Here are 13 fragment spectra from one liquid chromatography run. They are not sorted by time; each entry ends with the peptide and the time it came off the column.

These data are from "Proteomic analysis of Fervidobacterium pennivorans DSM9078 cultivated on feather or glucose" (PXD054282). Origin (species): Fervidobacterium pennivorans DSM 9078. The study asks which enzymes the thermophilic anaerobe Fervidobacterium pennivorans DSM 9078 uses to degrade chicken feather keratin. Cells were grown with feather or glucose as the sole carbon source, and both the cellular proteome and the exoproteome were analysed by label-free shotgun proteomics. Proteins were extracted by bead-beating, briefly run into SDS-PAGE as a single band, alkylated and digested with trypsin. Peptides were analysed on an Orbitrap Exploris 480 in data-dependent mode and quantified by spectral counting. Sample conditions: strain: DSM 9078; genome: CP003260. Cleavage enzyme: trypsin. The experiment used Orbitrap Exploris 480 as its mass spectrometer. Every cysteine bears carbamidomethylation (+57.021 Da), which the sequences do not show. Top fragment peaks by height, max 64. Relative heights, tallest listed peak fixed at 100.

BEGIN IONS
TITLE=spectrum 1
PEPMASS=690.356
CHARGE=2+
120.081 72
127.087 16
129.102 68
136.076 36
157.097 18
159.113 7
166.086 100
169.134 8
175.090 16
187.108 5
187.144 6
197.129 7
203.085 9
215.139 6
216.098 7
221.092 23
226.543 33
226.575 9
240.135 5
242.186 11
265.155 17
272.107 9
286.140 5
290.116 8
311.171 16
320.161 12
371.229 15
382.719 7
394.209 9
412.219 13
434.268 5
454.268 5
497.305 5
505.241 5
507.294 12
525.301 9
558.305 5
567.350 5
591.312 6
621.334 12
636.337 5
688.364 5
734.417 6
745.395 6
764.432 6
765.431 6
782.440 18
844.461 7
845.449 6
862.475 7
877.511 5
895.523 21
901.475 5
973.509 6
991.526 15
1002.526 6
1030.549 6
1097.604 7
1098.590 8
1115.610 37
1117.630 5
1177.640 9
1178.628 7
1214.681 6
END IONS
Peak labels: {"621.334": "y5", "734.417": "y6 +I", "862.475": "y7 +Q", "991.526": "y8 +E", "203.085": "b2 +AM", "290.116": "b3 +S", "129.102": "y1-H2O", "845.449": "y7-NH3", "973.509": "y8-H2O", "272.107": "b3-H2O", "175.090": "a2", "120.081": "immonium F"}
Match: AMSVEQIFNNVK, secure, 99%
Elution time: 77.4 minutes

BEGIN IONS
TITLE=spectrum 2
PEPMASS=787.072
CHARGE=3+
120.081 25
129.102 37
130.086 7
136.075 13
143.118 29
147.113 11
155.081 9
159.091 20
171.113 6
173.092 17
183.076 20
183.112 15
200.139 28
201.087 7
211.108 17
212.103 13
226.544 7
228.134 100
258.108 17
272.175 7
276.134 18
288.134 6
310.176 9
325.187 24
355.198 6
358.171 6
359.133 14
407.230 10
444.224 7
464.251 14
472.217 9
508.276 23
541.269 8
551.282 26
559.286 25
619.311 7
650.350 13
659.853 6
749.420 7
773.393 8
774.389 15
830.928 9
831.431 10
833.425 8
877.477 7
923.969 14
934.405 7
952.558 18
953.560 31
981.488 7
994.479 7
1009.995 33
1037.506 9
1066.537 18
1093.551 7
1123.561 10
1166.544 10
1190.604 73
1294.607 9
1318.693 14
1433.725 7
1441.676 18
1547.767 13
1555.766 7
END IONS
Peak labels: {"147.113": "y1 +K", "310.176": "y2 +Y", "407.230": "y3 +P", "464.251": "y4 +G", "551.282": "y5 +S", "650.350": "y6 +V", "749.420": "y7 +V", "877.477": "y8 +Q", "1093.551": "y10 +SE", "1190.604": "y11 +P", "1318.693": "y12 +K", "659.853": "y12++", "1433.725": "y13 +D", "1547.767": "y14 +N", "774.389": "y14++", "830.928": "y15++ +I", "923.969": "y16++ +W", "981.488": "y17++ +D", "1009.995": "y18++ +G", "1066.537": "y19++ +I", "1123.561": "y20++ +N", "228.134": "b2 +IN", "129.102": "y1-H2O", "130.086": "y1-NH3", "211.108": "b2-NH3", "200.139": "a2", "143.118": "int. IG-CO", "155.081": "int. GP", "171.113": "int. IG", "358.171": "int. NDK", "359.133": "int. GDW", "472.217": "int. IGDW", "136.075": "immonium Y", "159.091": "immonium W", "831.431": "y15++ 13C"}
Match: INIGDWINDKPSEQVVSGPYK, secure, 99%
Likely co-fragmented peptide: EAGIGTFQIFQETYHQPTYK/3 at m/z 786.72, with b2 201.087, b3 258.108, y4 508.276, y6 773.393, y8 1037.506, y9 1166.544, y10 1294.607, y11 1441.676
Elution time: 76.8 minutes

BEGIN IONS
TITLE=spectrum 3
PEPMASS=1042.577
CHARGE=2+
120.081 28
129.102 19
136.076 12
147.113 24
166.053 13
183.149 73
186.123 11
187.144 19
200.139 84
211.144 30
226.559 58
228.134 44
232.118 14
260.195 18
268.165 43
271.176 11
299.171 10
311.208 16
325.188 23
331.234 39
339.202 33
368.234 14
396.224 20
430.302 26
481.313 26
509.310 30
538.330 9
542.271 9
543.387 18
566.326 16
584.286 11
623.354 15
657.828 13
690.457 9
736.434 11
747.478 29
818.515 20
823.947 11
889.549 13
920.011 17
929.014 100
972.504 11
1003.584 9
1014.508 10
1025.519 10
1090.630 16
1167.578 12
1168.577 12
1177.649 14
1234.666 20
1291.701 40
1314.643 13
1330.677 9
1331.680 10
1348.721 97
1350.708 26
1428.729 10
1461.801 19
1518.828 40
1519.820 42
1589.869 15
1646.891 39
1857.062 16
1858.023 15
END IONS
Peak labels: {"147.113": "y1 +K", "260.195": "y2 +L", "331.234": "y3 +A", "430.302": "y4 +V", "543.387": "y5 +L", "690.457": "y6 +F", "747.478": "y7 +G", "818.515": "y8 +A", "889.549": "y9 +A", "1003.584": "y10 +N", "1090.630": "y11 +S", "1177.649": "y12 +S", "1234.666": "y13 +G", "1291.701": "y14 +G", "1348.721": "y15 +G", "1461.801": "y16 +L", "1518.828": "y17 +G", "1589.869": "y18 +A", "1646.891": "y19 +G", "823.947": "y19++", "929.014": "y21++ +PI", "228.134": "b2 +NI", "325.188": "b3 +P", "566.326": "b6 +IGA", "623.354": "b7 +G", "736.434": "b8 +L", "129.102": "y1-H2O", "1331.680": "y15-NH3", "920.011": "y21-H2O++", "200.139": "a2", "183.149": "int. IP-CO", "211.144": "int. IP", "268.165": "int. PIG", "299.171": "int. IGAG", "339.202": "int. PIGA", "396.224": "int. PIGAG", "509.310": "int. PIGAGL", "120.081": "immonium F", "1519.820": "y17 13C"}
Match: NIPIGAGLGGGSSNAAGFLVALK, secure, 99%
Elution time: 94.7 minutes

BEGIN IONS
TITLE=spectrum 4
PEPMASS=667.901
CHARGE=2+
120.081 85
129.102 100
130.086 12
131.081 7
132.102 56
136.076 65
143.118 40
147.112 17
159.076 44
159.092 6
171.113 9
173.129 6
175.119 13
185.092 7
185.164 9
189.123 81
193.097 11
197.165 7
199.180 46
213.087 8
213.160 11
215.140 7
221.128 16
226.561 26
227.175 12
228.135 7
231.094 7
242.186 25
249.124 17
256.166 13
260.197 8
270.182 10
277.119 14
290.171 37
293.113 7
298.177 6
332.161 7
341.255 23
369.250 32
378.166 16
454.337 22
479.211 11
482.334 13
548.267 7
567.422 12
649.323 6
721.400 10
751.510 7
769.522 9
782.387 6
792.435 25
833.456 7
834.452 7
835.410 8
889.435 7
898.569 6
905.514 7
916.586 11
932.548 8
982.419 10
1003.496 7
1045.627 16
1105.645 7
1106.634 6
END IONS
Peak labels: {"132.102": "y1 +L", "189.123": "y2 +G", "290.171": "y3 +T", "242.186": "b2 +IK", "341.255": "b3 +V", "454.337": "b4 +I", "567.422": "b5 +L", "769.522": "b7 +TT", "916.586": "b8 +F", "1045.627": "b9 +E", "171.113": "y2-H2O", "548.267": "y5-H2O", "649.323": "y6-H2O", "751.510": "b7-H2O", "898.569": "b8-H2O", "378.166": "int. TFE", "479.211": "int. TTFE", "120.081": "immonium F"}
Match: IKVILTTFETGL, secure, 99%
Elution time: 87.1 minutes

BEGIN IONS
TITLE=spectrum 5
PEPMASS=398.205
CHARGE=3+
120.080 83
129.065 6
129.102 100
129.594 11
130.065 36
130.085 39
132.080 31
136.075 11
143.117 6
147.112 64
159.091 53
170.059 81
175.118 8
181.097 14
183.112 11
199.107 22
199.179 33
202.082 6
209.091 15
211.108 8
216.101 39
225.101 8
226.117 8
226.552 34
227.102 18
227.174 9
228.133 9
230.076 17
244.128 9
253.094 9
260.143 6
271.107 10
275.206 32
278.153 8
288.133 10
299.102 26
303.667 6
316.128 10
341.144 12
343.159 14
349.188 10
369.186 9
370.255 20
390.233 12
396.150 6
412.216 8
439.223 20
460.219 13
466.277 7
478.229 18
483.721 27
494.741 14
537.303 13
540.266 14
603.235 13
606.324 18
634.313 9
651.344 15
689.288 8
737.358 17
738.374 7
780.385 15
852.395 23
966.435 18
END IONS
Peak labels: {"147.112": "y1 +K", "278.153": "y2 +M", "349.188": "y3 +A", "478.229": "y4 +E", "606.324": "y5 +K", "303.667": "y5++", "737.358": "y6 +M", "369.186": "y6++", "852.395": "y7 +D", "966.435": "y8 +N", "483.721": "y8++", "540.266": "y9++ +L", "227.174": "b2 +IL", "129.102": "y1-H2O", "130.085": "y1-NH3", "260.143": "y2-H2O", "460.219": "y4-H2O", "199.179": "a2", "343.159": "int. LND"}
Match: ILNDMKEAMK, secure, 99%
Elution time: 31.2 minutes

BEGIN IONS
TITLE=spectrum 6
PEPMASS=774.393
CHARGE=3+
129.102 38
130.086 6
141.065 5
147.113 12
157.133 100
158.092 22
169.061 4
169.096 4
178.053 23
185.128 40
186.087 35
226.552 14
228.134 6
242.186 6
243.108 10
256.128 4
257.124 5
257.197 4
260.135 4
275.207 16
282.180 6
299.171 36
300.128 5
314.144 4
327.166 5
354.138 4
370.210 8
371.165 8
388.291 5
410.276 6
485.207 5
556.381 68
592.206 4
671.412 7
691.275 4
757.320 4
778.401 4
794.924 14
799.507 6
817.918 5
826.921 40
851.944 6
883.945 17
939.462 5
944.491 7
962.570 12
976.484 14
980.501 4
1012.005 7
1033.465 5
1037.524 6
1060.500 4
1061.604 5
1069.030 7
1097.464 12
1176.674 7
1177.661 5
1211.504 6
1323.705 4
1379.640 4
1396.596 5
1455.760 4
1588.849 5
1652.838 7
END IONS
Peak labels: {"147.113": "y1 +K", "275.207": "y2 +K", "388.291": "y3 +L", "556.381": "y5 +PA", "671.412": "y6 +D", "799.507": "y7 +K", "962.570": "y8 +Y", "1176.674": "y10 +DV", "1323.705": "y11 +M[Oxidation]", "778.401": "y13++ +TM", "1652.838": "y14 +P", "826.921": "y14++", "883.945": "y15++ +N", "976.484": "y17++ +GQ", "1012.005": "y18++ +A", "1069.030": "y19++ +N", "185.128": "b2 +AI", "299.171": "b3 +N", "370.210": "b4 +A", "129.102": "y1-H2O", "130.086": "y1-NH3", "257.197": "y2-H2O", "1588.849": "y14-CH4SO", "794.924": "y14-CH4SO++", "817.918": "y14-H2O++", "851.944": "y15-CH4SO++", "939.462": "y16-NH3++", "944.491": "y17-CH4SO++", "1060.500": "y19-NH3++", "157.133": "a2", "158.092": "int. NA-CO", "169.096": "int. PA", "186.087": "int. NA", "228.134": "int. IN", "242.186": "int. LK", "243.108": "int. QN", "257.124": "int. AGQ", "282.180": "int. PAL", "300.128": "int. GQN", "371.165": "int. NAGQ", "410.276": "int. PALK", "691.275": "int. PTMM[Oxidation]DV"}
Match: AINAGQNPTMM[Oxidation]DVYKDPALKK, probable, 90%; alternatively AINAGQNPTM[Oxidation]MDVYKDPALKK, outside chance, 5%
The fragments leave the site open.
Elution time: 41.5 minutes

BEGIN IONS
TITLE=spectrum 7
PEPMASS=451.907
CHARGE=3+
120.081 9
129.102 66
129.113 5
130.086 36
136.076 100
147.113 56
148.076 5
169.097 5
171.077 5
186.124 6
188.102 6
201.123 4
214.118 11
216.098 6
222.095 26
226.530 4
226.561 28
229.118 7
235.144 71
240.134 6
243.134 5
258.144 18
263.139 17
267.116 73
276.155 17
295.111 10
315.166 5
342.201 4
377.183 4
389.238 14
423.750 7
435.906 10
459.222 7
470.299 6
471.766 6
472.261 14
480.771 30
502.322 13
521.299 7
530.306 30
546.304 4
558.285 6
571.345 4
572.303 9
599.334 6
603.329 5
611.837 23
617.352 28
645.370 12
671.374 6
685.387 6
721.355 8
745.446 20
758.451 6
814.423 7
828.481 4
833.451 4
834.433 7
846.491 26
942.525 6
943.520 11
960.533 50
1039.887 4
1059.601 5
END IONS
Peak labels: {"147.113": "y1 +K", "276.155": "y2 +E", "389.238": "y3 +L", "502.322": "y4 +I", "617.352": "y5 +D", "745.446": "y6 +K", "846.491": "y7 +T", "423.750": "y7++", "960.533": "y8 +N", "480.771": "y8++", "1059.601": "y9 +V", "530.306": "y9++", "611.837": "y10++ +Y", "295.111": "b2 +MY", "129.102": "y1-H2O", "130.086": "y1-NH3", "258.144": "y2-H2O", "599.334": "y5-H2O", "828.481": "y7-H2O", "942.525": "y8-H2O", "471.766": "y8-H2O++", "472.261": "y8-NH3++", "521.299": "y9-H2O++", "603.329": "y10-NH3++", "267.116": "a2", "186.124": "int. VN-CO", "188.102": "int. NT-CO", "201.123": "int. DI-CO", "214.118": "int. VN", "216.098": "int. NT", "229.118": "int. DI", "235.144": "int. YV-CO", "243.134": "int. LE", "263.139": "int. YV", "315.166": "int. VNT", "342.201": "int. DIL", "377.183": "int. YVN", "459.222": "int. NTKD", "470.299": "int. KDIL", "136.076": "immonium Y"}
Match: MYVNTKDILEK, secure, 99%
Elution time: 46.0 minutes

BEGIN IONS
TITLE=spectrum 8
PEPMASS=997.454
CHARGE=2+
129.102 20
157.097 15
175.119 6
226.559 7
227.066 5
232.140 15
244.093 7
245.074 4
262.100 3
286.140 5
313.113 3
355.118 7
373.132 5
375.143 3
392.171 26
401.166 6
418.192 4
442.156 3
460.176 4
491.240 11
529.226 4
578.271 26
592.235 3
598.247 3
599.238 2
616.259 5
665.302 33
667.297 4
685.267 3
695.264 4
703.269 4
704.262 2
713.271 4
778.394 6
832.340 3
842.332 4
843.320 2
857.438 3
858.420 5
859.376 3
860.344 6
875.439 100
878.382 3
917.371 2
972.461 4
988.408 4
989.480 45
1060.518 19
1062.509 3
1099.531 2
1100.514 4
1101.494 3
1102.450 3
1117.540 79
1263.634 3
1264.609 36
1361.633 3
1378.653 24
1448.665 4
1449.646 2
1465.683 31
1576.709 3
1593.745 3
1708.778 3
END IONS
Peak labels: {"175.119": "y1 +R", "232.140": "y2 +G", "392.171": "y3 +C", "491.240": "y4 +V", "578.271": "y5 +S", "665.302": "y6 +S", "778.394": "y7 +L", "875.439": "y8 +P", "989.480": "y9 +N", "1060.518": "y10 +A", "1117.540": "y11 +G", "1264.609": "y12 +F", "1378.653": "y13 +N", "1465.683": "y14 +S", "1593.745": "y15 +Q", "1708.778": "y16 +D", "157.097": "b2 +GV", "286.140": "b3 +E", "401.166": "b4 +D", "529.226": "b5 +Q", "616.259": "b6 +S", "375.143": "y3-NH3", "858.420": "y8-NH3", "972.461": "y9-NH3", "1099.531": "y11-H2O", "1100.514": "y11-NH3", "1361.633": "y13-NH3", "1448.665": "y14-NH3", "1576.709": "y15-NH3", "598.247": "b6-H2O", "713.271": "b7-NH3", "860.344": "b8-NH3", "917.371": "b9-NH3", "988.408": "b10-NH3", "1102.450": "b11-NH3", "129.102": "a2", "244.093": "int. DQ", "373.132": "int. EDQ"}
Match: GVEDQSNFGANPLSSVCGR, secure, 99%
Elution time: 65.8 minutes

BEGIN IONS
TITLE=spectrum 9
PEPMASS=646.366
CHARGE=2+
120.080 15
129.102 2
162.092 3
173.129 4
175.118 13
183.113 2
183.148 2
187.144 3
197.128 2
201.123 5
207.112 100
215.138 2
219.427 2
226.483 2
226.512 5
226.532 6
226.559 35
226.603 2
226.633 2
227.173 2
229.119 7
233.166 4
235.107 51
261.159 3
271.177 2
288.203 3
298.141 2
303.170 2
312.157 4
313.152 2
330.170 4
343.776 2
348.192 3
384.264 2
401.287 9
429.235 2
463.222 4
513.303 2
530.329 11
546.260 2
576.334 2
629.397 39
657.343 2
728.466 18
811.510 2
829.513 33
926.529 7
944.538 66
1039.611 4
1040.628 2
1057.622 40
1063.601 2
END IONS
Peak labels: {"175.118": "y1 +R", "288.203": "y2 +I", "401.287": "y3 +L", "530.329": "y4 +E", "629.397": "y5 +V", "728.466": "y6 +V", "829.513": "y7 +T", "944.538": "y8 +D", "1057.622": "y9 +L", "235.107": "b2 +SF", "348.192": "b3 +L", "463.222": "b4 +D", "271.177": "y2-NH3", "384.264": "y3-NH3", "513.303": "y4-NH3", "811.510": "y7-H2O", "926.529": "y8-H2O", "1039.611": "y9-H2O", "546.260": "b5-H2O", "207.112": "a2", "173.129": "int. TV-CO", "183.113": "int. TV-H2O", "201.123": "int. TV", "227.173": "int. LI", "229.119": "int. LD", "233.166": "int. FL-CO", "261.159": "int. FL", "429.235": "int. LDTV", "120.080": "immonium F"}
Match: SFLDTVVELIR, secure, 99%
Elution time: 99.4 minutes

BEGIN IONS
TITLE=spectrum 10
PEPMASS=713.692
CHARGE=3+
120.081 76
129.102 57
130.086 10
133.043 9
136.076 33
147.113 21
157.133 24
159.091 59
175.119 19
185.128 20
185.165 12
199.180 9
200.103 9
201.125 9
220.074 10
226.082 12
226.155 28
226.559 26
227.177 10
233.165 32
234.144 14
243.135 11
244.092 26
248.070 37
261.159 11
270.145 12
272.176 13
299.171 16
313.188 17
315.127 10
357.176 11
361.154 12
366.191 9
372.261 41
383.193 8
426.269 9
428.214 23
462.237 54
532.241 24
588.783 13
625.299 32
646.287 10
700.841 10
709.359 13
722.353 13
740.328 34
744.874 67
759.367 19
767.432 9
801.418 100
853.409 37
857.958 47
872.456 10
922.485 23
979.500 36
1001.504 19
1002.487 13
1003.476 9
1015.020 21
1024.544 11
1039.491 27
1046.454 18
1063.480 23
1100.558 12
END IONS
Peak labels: {"147.113": "y1 +K", "234.144": "y2 +S", "462.237": "y4 +PM", "625.299": "y5 +Y", "740.328": "y6 +D", "853.409": "y7 +I", "1039.491": "y8 +W", "646.287": "b6", "759.367": "b7 +I", "872.456": "b8 +L", "1001.504": "b9 +E", "1100.558": "b10 +V", "129.102": "y1-H2O", "130.086": "y1-NH3", "299.171": "b3-CH4SO", "428.214": "b8-NH3++", "136.076": "immonium Y", "159.091": "immonium W"}
Match: SM[Oxidation]KPGEILEVWIDYPMSK, probable, 90%
Elution time: 89.7 minutes

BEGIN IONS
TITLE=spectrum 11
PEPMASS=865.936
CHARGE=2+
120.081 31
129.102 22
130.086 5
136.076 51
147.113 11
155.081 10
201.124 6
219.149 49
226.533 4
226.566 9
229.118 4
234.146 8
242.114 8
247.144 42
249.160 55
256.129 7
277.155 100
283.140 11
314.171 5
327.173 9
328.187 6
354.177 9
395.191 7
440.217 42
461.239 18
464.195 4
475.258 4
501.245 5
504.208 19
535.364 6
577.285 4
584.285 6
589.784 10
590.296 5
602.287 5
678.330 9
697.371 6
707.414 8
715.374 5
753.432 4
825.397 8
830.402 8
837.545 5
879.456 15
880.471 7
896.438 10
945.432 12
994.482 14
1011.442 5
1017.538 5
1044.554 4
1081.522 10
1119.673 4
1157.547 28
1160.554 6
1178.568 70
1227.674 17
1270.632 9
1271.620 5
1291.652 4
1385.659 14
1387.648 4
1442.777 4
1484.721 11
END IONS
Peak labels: {"147.113": "y1 +K", "234.146": "y2 +S", "464.195": "y4 +DD", "577.285": "y5 +I", "678.330": "y6 +T", "825.397": "y7 +F", "896.438": "y8 +A", "1081.522": "y10 +GQ", "1178.568": "y11 +P", "589.784": "y11++", "1291.652": "y12 +I", "277.155": "b2 +IY", "440.217": "b3 +Y", "129.102": "y1-H2O", "130.086": "y1-NH3", "1160.554": "y11-H2O", "249.160": "a2", "155.081": "int. PG", "201.124": "int. ID-CO", "229.118": "int. ID", "283.140": "int. PGQ", "354.177": "int. PGQA", "501.245": "int. PGQAF", "120.081": "immonium F", "136.076": "immonium Y"}
Match: IYYIPGQAFTIDDSK, secure, 99%
Elution time: 80.8 minutes

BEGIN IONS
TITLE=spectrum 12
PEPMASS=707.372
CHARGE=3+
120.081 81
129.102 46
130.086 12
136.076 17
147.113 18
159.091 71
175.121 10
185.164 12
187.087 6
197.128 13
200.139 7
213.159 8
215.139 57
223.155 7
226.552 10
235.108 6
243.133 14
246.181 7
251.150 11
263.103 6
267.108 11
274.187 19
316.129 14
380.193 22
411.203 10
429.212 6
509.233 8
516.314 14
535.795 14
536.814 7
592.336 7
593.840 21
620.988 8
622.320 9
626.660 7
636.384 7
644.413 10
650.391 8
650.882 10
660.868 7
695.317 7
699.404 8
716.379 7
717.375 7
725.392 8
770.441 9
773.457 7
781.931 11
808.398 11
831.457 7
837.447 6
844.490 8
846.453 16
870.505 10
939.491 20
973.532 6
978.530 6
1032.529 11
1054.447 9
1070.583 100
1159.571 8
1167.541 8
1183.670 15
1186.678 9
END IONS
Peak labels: {"175.121": "y1 +R", "274.187": "y2 +V", "516.314": "y4 +LE", "644.413": "y5 +K", "773.457": "y6 +E", "844.490": "y7 +A", "973.532": "y8 +E", "1070.583": "y9 +P", "535.795": "y9++", "1183.670": "y10 +L", "592.336": "y10++", "660.868": "y11++ +H", "725.392": "y12++ +E", "781.931": "y13++ +I", "846.453": "y14++ +E", "939.491": "y15++ +W", "626.660": "y15+++", "243.133": "b2 +EL", "429.212": "b3 +W", "716.379": "y12-H2O++", "837.447": "y14-H2O++", "411.203": "b3-H2O", "215.139": "a2", "223.155": "int. HL-CO", "251.150": "int. HL", "267.108": "int. EH", "316.129": "int. WE", "380.193": "int. IEH", "509.233": "int. EIEH", "159.091": "immonium W"}
Match: ELWEIEHLPEAEKLEVR, secure, 99%
Elution time: 73.6 minutes

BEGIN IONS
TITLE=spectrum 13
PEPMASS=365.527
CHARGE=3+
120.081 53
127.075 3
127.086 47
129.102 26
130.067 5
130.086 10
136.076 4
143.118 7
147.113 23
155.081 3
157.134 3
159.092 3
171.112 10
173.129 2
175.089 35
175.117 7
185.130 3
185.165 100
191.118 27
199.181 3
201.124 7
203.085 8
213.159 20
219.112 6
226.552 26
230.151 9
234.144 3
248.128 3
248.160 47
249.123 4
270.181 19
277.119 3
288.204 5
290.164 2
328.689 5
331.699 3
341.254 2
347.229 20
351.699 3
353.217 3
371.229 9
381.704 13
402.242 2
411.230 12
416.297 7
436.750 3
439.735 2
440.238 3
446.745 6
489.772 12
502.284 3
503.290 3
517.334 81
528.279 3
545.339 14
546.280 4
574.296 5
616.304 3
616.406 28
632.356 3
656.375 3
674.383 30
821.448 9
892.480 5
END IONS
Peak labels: {"147.113": "y1 +K", "416.297": "y3 +IR", "545.339": "y4 +E", "674.383": "y5 +E", "821.448": "y6 +F", "411.230": "y6++", "892.480": "y7 +A", "446.745": "y7++", "203.085": "b2 +AM", "129.102": "y1-H2O", "130.086": "y1-NH3", "656.375": "y5-H2O", "328.689": "y5-H2O++", "175.089": "a2", "528.279": "int. EEIR", "120.081": "immonium F"}
Match: AMAFEEIRK, secure, 99%
Elution time: 33.6 minutes